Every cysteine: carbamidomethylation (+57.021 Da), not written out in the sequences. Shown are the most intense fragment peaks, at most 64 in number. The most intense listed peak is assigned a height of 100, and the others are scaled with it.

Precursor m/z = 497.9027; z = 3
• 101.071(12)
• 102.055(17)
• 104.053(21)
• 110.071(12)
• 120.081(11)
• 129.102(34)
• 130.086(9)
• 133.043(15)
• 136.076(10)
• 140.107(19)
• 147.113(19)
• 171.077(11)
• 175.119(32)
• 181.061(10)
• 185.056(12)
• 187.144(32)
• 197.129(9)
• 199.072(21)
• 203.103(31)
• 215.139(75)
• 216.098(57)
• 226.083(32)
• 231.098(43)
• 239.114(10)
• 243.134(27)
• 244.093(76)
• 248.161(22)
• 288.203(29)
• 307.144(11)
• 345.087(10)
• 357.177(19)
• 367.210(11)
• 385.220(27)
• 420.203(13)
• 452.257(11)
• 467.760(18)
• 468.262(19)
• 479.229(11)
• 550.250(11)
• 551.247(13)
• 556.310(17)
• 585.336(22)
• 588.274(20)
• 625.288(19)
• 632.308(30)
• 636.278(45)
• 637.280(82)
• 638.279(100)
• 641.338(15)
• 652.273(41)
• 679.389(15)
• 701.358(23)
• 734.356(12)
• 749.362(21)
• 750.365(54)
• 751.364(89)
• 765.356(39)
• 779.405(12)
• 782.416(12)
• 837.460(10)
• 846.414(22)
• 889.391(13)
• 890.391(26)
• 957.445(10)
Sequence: LESGMQNM[Oxidation]SIHTK
Probability: 0.99
Formula: C60H102N18O22S2
Source protein: Keratin, type II cytoskeletal 8 (KRT8, P05787)
Neutral mass: 1490.686 Da
Peak labels:
- imm Q, 101.071
- imm E, 102.055
- imm M, 104.053
- imm H, 110.071
- y1-H2O+, 129.102
- y1-NH3+, 130.086
- y1+, 147.113
- a2+, 215.139
- b2+, 243.134
- y2+, 248.161
- y3-H2O+, 367.210
- y3+, 385.220
- y8-NH3++, 479.229
- y5+, 585.336
- y11++, 625.288
- y7-CH4SO+, 782.416
- y7+, 846.414
- y8-NH3+, 957.445
Likely also present: NEISEMNR, 2+, precursor 496.73. Ions: y1+ 175.119, b2+ 244.093, b3+ 357.177, y3+ 420.203, y5+ 636.278, y6+ 749.362

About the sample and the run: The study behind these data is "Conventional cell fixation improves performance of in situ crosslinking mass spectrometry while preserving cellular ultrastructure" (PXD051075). Organisms in this study: Escherichia coli and Homo sapiens. Digestion: trypsin. Fragmentation by HCD; spectra measured on Orbitrap Eclipse.